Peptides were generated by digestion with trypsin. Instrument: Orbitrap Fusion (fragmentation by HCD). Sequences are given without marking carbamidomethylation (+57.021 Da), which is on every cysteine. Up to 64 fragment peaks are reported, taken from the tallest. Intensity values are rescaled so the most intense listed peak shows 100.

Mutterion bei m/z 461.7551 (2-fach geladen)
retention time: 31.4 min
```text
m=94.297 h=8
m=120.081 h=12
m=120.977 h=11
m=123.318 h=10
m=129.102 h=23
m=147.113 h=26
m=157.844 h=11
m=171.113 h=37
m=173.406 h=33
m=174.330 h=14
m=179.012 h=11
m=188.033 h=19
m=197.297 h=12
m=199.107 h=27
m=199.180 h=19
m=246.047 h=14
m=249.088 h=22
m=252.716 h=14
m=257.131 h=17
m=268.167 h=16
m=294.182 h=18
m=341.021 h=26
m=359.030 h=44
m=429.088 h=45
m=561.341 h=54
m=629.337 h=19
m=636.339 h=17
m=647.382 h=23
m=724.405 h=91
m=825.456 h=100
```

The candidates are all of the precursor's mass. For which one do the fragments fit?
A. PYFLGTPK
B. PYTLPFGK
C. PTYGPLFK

C fits best.

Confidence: confident
Assigned peaks: immonium F (120.081) | y1-H2O (129.102) | y1 (147.113) | a2 (171.113) | b2 (199.107) | int(GPL) (268.167) | y2 (294.182) | y5 (561.341) | b6 (629.337) | y6 (724.405) | y7 (825.456)